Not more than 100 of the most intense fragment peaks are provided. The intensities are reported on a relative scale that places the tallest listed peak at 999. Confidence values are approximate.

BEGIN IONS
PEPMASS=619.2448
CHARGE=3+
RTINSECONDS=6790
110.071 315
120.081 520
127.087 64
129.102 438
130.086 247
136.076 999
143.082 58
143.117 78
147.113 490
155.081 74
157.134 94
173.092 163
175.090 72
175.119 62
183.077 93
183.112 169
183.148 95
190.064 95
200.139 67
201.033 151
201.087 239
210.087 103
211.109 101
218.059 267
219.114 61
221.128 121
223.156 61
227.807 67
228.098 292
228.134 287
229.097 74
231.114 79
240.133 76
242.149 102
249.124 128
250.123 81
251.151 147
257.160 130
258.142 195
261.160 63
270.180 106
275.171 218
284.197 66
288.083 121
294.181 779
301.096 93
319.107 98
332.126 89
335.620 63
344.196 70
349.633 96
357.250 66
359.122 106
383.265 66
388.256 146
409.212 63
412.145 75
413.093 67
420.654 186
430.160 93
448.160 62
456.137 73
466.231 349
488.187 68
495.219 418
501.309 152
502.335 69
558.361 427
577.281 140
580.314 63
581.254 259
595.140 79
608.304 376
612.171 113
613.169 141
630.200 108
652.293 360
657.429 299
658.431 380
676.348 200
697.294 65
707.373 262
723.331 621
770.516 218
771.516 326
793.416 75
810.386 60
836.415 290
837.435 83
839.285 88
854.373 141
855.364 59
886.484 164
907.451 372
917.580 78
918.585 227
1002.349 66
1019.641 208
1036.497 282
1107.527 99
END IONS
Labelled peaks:
- immonium F, 120.08
- y1-H2O, 129.10
- y1-NH3, 130.09
- immonium Y, 136.08
- y1, 147.11
- a2, 200.14
- b2-NH3, 211.11
- b2, 228.13
- DGD internal, 288.08
- y2, 294.18
- ADGD internal, 359.12
- y3, 409.21
- y4, 466.23
- y5, 581.25
- b5-NH3, 595.14
- b5, 612.17
- y6, 652.29
- y7, 723.33
- b7, 839.29
- y8, 854.37
- b8, 1002.35
Leading candidate: LNMEAINYMAADGDFK, carrying an iron(III) ion in place of three protons (+52.911 Da) at an undetermined site - fairly confident, 90%
Source protein: Galectin-1 (Lgals1, P16045) | Taxon: Mus musculus | Observed mass: 1854.713 Da

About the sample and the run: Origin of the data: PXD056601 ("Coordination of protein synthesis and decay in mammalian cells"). Biological source: Mus musculus. The sample was digested using trypsin. Instrument: Orbitrap Exploris 480, HCD.